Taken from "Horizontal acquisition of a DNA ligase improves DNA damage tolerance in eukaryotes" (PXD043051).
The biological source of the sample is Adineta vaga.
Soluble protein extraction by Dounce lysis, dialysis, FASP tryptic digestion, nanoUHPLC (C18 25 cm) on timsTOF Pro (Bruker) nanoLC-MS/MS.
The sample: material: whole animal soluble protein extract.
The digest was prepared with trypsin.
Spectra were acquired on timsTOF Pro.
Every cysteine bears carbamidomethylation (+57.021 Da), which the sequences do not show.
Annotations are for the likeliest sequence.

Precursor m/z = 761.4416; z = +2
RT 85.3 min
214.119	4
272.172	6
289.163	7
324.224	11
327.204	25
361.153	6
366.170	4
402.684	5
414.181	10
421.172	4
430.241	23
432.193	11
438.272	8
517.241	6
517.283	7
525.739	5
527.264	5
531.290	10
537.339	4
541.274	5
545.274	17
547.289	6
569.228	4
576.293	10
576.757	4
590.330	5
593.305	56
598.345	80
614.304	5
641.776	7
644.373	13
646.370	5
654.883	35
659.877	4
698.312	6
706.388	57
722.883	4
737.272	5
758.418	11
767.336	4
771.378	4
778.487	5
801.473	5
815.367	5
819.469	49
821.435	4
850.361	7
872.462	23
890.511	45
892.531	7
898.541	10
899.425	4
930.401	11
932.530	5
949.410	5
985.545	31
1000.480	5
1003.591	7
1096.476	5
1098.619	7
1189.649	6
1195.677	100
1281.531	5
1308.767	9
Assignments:
- 289.16: y2
- 531.29: y4
- 644.37: y5
- 758.42: y6
- 872.46: y7
- 985.55: y8
- 1098.62: y9
- 1195.68: y10
- 598.35: y10 2+
- 1308.77: y11
- 654.88: y11 2+
- 214.12: b2
- 327.20: b3
- 537.34: b5
- 646.37: y11-NH3 2+
- 438.27: internal PILN
Interpretation: NVLPILNNLLENR, confident
Chemical formula: C67H116N20O20
Theoretical neutral mass: 1520.8675 Da
Precursor mass error: +0.8 ppm
Intensity explained: 43%
Bond coverage: 9 of 12
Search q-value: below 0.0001
Precursor neutral mass: 1520.869 Da
Order not shown by the fragments: N1-V2, L10-E11, N12-R13
Probable co-eluting peptide: CVTAISDGGSFGELALIYGTPR, charge 3, m/z 762.05; its peaks: y2 272.17, b3 361.15, y4 430.24, b4 432.19, b5 545.27, y5 593.31, y6 706.39, y7 819.47, y8 890.51, y9 1003.59